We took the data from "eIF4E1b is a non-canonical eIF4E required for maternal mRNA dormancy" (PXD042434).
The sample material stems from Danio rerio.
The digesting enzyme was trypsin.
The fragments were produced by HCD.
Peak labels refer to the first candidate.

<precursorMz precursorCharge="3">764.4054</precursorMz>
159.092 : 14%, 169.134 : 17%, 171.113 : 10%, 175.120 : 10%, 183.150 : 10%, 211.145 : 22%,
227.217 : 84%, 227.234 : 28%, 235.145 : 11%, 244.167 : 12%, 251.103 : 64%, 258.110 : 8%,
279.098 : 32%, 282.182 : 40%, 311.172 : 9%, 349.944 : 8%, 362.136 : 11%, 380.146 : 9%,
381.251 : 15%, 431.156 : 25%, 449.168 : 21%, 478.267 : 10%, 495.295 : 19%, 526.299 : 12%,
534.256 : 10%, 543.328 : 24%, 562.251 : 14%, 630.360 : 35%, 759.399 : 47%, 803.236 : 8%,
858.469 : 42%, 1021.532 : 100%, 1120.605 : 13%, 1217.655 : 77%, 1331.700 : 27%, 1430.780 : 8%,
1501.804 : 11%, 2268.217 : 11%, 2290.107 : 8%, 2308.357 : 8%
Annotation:
175.120 → y_1
543.328 → y_5
630.360 → y_6
759.399 → y_7
858.469 → y_8
1021.532 → y_9
1120.605 → y_10
1217.655 → y_11
1331.700 → y_12
1430.780 → y_13
1501.804 → y_14
279.098 → b_2
380.146 → b_3
526.299 → y_5-17
362.136 → b_3-18
449.168 → b_4-18
562.251 → b_5-18
251.103 → a_2
171.113 → internal-AV
183.150 → internal-LP-28
211.145 → internal-LP
282.182 → internal-PLA
311.172 → internal-VNP
381.251 → internal-PLAV
495.295 → internal-PLAVN
Top hit: DYTSLPLAVNPVYVESPGITR (99%)
Molecular formula: C104H163N25O33; Monoisotopic mass: 2290.1845 Da; Explained intensity: 72%; Cleavages seen: 13 of 20; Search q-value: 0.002; Protein: Protein shisa-5 (shisa10.4, F1R3D6); Taxon: Danio rerio; Residues the ladder does not order: D1-Y2, S4-L7, P17-T20